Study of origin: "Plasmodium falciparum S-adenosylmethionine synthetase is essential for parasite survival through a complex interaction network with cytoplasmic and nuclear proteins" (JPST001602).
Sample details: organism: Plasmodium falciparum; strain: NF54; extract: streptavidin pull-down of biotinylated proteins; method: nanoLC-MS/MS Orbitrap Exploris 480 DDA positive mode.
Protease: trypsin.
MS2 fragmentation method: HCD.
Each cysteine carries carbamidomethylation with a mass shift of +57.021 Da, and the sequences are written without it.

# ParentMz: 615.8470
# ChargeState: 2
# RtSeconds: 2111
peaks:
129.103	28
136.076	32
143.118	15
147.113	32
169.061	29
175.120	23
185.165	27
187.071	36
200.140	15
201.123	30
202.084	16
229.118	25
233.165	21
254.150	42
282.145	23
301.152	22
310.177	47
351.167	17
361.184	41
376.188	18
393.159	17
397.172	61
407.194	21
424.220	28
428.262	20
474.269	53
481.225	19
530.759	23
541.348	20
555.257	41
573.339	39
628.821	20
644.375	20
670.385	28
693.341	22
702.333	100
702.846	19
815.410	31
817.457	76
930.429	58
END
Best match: VSNIFELGVPR
Assignment confidence: 0.99
Modifications: none | Chemical formula: C56H91N15O16 | Calculated mass: 1229.6768 Da | Precursor error: +2.1 ppm | Bond coverage: 6 of 10
What each peak is: y(1) 175.12 | b(3) 301.15 | y(4) 428.26 | y(5) 541.35 | y(6) 670.39 | y(7) 817.46
Another precursor seems to contribute: EGIDLFMNYK, charge 2, m/z 615.30; its peaks: y(1) 147.11 | b(2) 187.07 | y(2) 310.18 | y(3) 424.22 | y(4) 555.26 | y(5) 702.33 | y(6) 815.41